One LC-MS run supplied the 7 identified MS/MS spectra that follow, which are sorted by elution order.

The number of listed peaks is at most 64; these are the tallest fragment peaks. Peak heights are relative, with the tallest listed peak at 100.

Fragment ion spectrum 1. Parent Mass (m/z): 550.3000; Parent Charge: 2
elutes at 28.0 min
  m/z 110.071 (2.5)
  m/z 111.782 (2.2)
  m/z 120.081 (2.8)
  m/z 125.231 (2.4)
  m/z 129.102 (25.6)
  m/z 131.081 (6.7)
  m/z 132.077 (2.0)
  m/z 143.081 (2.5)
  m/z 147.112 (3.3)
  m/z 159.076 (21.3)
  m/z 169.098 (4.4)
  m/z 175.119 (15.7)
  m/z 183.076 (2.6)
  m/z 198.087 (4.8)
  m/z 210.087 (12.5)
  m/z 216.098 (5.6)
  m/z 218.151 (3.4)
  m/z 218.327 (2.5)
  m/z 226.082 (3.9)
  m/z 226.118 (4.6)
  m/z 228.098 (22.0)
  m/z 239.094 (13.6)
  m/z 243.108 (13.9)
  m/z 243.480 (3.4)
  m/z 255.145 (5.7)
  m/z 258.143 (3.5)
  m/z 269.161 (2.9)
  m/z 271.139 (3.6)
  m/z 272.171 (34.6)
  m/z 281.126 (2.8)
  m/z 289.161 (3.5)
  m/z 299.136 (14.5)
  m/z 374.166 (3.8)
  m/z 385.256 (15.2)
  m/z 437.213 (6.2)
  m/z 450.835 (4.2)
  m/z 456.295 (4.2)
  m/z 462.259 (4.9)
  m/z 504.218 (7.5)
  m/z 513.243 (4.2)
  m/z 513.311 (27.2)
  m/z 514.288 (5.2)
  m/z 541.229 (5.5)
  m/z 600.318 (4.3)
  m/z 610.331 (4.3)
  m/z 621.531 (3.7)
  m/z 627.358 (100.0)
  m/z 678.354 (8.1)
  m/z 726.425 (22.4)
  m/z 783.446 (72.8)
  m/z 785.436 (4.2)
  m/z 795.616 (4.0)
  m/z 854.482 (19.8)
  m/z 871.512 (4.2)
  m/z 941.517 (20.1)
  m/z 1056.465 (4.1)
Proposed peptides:
1. ASSAGVNGALPR [0.90]
PTMs: none
Share of listed intensity explained: 72%
Protein match: Mitoguardin 2 (MIGA2, Q7L4E1)
Precursor neutral mass: 1098.585 Da
Fragment ions: y6 627.358; y8 783.446; y2 272.171; y5 513.311; y7 726.425; b3-H2O 228.098; b2 159.076; y10 941.517; y9 854.482; y1 175.119; y3 385.256; b4-H2O 299.136; int. NGA 243.108; a2 131.081; y2-NH3 255.145; int. SAG 216.098; y10-H2O²⁺ 462.259; int. SAG-H2O 198.087; y6-NH3 610.331; y4 456.295; b5 374.166; int. GVN 271.139

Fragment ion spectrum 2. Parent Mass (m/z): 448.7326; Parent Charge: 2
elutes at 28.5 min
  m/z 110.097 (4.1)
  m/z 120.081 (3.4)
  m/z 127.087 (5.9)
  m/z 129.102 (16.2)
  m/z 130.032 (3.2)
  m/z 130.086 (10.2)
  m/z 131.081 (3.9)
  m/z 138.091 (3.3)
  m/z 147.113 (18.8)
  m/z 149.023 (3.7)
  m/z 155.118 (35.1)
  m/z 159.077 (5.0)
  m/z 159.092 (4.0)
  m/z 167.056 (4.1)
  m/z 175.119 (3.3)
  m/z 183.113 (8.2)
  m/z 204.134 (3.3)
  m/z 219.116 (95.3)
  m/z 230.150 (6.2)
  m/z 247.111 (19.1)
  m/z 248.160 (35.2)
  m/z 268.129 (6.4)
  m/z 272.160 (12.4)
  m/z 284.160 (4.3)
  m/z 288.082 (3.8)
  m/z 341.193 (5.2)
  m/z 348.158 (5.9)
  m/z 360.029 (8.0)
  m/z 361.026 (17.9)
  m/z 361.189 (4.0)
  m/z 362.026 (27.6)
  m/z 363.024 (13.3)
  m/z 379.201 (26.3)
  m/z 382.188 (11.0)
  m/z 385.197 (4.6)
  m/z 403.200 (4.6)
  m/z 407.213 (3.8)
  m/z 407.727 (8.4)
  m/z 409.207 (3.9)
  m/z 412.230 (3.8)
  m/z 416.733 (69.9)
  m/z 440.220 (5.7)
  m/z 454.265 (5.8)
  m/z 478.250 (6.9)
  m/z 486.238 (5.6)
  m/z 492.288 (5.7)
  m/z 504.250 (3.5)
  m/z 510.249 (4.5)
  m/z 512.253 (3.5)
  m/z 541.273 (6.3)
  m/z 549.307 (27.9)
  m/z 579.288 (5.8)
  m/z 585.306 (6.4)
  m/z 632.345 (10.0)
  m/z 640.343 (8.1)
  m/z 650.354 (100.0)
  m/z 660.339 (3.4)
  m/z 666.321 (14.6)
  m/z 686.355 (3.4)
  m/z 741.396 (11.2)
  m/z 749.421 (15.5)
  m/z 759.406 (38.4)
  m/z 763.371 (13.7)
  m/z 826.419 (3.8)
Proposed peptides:
1. M(ox)VTGLMTK [0.99]
PTMs: oxidation on M1
Share of listed intensity explained: 62%
Protein match: Mitoguardin 2 (MIGA2, Q7L4E1)
Precursor neutral mass: 895.451 Da
Fragment ions: y6 650.354; a2 219.116; prec-CH4SO²⁺ 416.733; y2 248.160; y5 549.307; y3 379.201; b2 247.111; y1 147.113; y1-H2O 129.102; y7 749.421; int. TGL 272.160; y1-NH3 130.086; y6-H2O 632.345; b2-CH4SO 183.113; b6-CH4SO 585.306; y2-H2O 230.150; b3 348.158; b5-CH4SO 454.265; y4 492.288; prec-NH3²⁺ 440.220; int. TG 159.077; int. TGLM 403.200; b3-CH4SO 284.160; y3-H2O 361.189; int. TG-CO 131.081; b7-CH4SO 686.355

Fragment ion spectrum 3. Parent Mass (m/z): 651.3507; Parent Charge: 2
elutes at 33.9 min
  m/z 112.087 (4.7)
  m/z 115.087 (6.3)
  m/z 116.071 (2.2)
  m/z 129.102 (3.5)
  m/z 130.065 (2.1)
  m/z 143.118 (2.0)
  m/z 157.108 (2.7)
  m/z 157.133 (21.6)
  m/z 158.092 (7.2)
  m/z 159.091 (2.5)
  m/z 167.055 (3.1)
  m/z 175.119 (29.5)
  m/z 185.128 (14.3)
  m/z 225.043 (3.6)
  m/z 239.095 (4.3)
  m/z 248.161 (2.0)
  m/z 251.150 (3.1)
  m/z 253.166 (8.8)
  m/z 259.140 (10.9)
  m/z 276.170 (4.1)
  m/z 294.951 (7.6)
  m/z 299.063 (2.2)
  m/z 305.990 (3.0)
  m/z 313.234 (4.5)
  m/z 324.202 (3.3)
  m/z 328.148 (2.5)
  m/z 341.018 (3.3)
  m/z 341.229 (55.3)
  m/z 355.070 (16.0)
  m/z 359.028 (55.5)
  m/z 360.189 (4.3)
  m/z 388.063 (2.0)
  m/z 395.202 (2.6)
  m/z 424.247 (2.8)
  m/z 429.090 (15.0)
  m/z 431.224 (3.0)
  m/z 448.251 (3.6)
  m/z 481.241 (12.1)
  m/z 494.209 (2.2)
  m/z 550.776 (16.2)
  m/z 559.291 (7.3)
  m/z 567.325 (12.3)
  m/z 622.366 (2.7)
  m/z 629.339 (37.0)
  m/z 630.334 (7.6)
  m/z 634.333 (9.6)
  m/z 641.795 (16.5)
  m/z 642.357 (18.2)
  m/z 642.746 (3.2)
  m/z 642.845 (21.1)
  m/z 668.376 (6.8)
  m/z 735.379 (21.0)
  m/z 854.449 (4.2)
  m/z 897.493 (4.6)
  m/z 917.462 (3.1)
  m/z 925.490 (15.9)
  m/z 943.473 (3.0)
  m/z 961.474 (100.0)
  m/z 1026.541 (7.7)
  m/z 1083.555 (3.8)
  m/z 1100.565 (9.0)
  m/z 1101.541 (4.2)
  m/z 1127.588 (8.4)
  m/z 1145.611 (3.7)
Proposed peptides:
1. ALRPETWATTR [0.99]
PTMs: none
Share of listed intensity explained: 58%
Protein match: Mitoguardin 2 (MIGA2, Q7L4E1)
Precursor neutral mass: 1300.687 Da
Fragment ions: y8 961.474; b3 341.229; y1 175.119; a2 157.133; y6 735.379; y9-NH3²⁺ 550.776; b8 925.490; b2 185.128; b5 567.325; y8²⁺ 481.241; y2-NH3 259.140; y5 634.333; b10 1127.588; b9 1026.541; y9²⁺ 559.291; y1-NH3 158.092; b6 668.376; immonium R-NH3 112.087; a8 897.493; a3 313.234; y3-NH3 360.189; b7 854.449; y2 276.170; y4 448.251; b3-NH3 324.202; y4-NH3 431.224; y1-H2O 157.108; int. PET 328.148; immonium W 159.091

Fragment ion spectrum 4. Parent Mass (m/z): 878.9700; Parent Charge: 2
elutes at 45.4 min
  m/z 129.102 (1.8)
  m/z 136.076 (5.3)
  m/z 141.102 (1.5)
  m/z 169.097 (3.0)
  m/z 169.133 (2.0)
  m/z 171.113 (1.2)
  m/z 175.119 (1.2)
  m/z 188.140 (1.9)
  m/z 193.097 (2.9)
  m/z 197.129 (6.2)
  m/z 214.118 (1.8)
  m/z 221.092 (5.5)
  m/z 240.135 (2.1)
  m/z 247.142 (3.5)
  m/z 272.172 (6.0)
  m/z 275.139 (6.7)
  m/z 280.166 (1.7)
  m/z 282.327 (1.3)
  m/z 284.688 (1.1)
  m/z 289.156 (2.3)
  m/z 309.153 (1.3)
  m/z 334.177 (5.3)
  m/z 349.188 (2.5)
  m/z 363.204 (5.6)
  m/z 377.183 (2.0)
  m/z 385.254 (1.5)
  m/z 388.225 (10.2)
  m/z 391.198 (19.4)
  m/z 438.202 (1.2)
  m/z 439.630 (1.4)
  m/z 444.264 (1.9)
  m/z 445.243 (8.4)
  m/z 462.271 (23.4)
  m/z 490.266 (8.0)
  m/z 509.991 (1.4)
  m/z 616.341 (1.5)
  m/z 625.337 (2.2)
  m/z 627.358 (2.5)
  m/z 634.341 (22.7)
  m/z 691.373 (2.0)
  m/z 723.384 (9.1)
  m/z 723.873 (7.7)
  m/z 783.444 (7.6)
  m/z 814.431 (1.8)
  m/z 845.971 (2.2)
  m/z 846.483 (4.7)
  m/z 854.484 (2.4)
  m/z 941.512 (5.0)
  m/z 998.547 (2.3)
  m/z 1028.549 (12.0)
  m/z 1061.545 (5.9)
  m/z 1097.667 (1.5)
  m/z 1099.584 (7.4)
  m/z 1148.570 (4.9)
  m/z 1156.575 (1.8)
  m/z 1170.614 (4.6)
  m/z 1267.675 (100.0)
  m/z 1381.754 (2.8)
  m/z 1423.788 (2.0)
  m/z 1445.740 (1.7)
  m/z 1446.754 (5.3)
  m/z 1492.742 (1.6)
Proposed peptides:
1. GYLGVPAASSAGVNGALPR [0.99]
PTMs: none
Share of listed intensity explained: 71%
Protein match: Mitoguardin 2 (MIGA2, Q7L4E1)
Precursor neutral mass: 1755.925 Da
Fragment ions: y14 1267.675; a5 462.271; y14²⁺ 634.341; b4 391.198; y11 1028.549; b5 490.266; y8 783.444; y12 1099.584; int. VP 197.129; y2 272.172; a4 363.204; b2 221.092; b3 334.177; immonium Y 136.076; y10 941.512; y13 1170.614; int. PA 169.097; a2 193.097; y6 627.358; y9 854.484; y14-H2O²⁺ 625.337; int. PAA 240.135; int. VP-CO 169.133; int. VN 214.118; y3 385.254; int. PA-CO 141.102; y1 175.119; int. LG 171.113

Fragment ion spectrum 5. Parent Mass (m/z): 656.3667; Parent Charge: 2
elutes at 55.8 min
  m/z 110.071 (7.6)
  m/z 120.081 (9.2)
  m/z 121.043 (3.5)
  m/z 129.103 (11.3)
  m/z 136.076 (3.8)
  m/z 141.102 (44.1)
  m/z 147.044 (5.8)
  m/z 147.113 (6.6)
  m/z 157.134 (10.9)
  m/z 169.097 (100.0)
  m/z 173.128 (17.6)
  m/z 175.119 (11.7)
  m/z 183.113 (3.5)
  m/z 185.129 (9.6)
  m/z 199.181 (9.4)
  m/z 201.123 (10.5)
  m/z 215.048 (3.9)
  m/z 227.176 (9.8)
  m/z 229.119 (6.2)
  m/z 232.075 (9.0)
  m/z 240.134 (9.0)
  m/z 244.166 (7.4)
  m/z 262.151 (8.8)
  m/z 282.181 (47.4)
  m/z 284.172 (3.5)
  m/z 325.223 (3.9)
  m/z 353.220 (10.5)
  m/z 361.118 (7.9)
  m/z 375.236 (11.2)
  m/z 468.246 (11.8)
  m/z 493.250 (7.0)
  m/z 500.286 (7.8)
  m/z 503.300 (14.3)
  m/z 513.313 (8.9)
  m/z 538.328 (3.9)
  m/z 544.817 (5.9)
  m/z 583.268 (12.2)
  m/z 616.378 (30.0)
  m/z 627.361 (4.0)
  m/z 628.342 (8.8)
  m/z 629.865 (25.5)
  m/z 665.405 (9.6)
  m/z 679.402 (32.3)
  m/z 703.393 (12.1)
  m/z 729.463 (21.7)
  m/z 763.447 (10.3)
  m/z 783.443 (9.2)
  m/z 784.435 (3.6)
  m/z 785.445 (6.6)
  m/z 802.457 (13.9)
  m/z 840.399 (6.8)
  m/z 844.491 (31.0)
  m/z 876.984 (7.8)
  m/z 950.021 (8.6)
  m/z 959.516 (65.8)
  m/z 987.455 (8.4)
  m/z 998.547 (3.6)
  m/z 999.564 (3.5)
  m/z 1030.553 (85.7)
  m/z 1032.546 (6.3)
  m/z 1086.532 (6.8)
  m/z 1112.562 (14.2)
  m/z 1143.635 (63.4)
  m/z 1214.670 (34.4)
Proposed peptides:
1. PALADDILQLSR [0.99]
PTMs: none
Share of listed intensity explained: 66%
Protein match: Mitoguardin 2 (MIGA2, Q7L4E1)
Precursor neutral mass: 1310.719 Da
Fragment ions: b2 169.097; y9 1030.553; y8 959.516; y10 1143.635; b3 282.181; a2 141.102; y11 1214.670; y7 844.491; y5 616.378; y6 729.463; int. LS-CO 173.128; b6 583.268; b5 468.246; y1 175.119; y3 375.236; int. AL-CO 157.134; int. LS 201.123; b4 353.220; int. IL 227.176; int. AL 185.129; int. IL-CO 199.181; y2 262.151; int. DI 229.119; a4 325.223; int. LS-H2O 183.113

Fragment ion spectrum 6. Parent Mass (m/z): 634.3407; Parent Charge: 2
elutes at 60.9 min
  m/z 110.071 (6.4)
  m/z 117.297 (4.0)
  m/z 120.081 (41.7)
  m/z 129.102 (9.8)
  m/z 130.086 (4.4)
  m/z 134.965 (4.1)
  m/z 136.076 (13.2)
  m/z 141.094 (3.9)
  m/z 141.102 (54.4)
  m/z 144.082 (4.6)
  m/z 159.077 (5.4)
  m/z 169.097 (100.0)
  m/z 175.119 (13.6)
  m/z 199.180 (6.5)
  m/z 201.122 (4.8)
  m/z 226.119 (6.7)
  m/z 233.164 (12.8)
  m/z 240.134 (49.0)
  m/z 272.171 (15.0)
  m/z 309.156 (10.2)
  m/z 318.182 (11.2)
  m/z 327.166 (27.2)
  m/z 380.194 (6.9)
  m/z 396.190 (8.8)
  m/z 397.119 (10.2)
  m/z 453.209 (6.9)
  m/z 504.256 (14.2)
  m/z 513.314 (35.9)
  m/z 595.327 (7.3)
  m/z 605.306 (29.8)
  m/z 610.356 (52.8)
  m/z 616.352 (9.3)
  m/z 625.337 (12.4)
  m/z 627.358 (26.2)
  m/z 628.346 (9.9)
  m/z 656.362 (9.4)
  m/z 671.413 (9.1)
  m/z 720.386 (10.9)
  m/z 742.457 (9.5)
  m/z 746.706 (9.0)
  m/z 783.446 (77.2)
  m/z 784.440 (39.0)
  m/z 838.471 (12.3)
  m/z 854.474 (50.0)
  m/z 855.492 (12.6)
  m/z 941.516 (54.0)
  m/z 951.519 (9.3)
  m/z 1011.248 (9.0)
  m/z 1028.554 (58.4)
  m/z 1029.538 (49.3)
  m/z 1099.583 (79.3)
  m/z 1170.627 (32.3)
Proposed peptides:
1. PAASSAGVNGALPR [0.99]
PTMs: none
Share of listed intensity explained: 56%
Protein match: Mitoguardin 2 (MIGA2, Q7L4E1)
Precursor neutral mass: 1266.667 Da
Fragment ions: b2 169.097; y12 1099.583; y8 783.446; y11 1028.554; a2 141.102; y10 941.516; b3 240.134; y5 513.314; y13 1170.627; b4 327.166; y6 627.358; y2 272.171; y1 175.119; prec-H2O²⁺ 625.337; b4-H2O 309.156; b5-H2O 396.190; int. AS 159.077

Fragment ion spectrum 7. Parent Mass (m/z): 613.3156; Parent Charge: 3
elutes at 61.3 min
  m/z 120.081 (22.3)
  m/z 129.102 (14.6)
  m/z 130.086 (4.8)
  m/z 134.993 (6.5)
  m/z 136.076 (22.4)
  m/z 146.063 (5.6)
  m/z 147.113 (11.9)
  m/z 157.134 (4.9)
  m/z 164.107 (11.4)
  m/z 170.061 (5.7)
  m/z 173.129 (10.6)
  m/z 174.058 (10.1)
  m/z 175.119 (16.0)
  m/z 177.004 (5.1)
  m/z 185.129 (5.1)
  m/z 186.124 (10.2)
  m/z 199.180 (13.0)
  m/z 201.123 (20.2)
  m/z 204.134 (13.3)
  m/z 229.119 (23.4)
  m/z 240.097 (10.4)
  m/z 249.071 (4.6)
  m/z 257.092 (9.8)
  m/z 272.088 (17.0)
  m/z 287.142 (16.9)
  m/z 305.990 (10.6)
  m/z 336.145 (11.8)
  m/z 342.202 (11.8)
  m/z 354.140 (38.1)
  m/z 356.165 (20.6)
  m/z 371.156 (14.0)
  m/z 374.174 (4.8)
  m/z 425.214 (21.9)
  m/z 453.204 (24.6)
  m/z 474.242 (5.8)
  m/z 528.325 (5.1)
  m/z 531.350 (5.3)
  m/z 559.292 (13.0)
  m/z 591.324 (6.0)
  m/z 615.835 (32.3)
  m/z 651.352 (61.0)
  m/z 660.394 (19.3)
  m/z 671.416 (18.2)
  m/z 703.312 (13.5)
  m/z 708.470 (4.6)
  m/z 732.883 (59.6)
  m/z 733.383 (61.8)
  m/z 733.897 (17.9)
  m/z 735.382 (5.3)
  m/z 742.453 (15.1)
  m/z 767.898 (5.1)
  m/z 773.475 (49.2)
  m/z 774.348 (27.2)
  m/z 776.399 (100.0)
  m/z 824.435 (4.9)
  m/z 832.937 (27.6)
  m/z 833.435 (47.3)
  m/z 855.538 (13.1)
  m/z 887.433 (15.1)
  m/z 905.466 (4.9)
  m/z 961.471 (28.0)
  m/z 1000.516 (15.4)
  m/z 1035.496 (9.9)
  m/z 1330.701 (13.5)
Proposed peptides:
1. (ac)-MLSYALRPETWATTR [0.99]
PTMs: acetylation on the N-terminus
Share of listed intensity explained: 46%
Protein match: Mitoguardin 2 (MIGA2, Q7L4E1)
Precursor neutral mass: 1836.925 Da
Fragment ions: y13²⁺ 776.399; y12²⁺ 13C 733.383; y11²⁺ 651.352; y12²⁺ 732.883; y14²⁺ 13C 833.435; y10²⁺ 615.835; y8 961.471; y14²⁺ 832.937; immonium Y 136.076; b3-H2O 356.165; b2 287.142; y1 175.119; y9²⁺ 559.292; b1 174.058; a1 146.063; y6 735.382; y14-NH3²⁺ 824.435; b3 374.174

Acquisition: Taxon: Homo sapiens. Ions fragmented via HCD.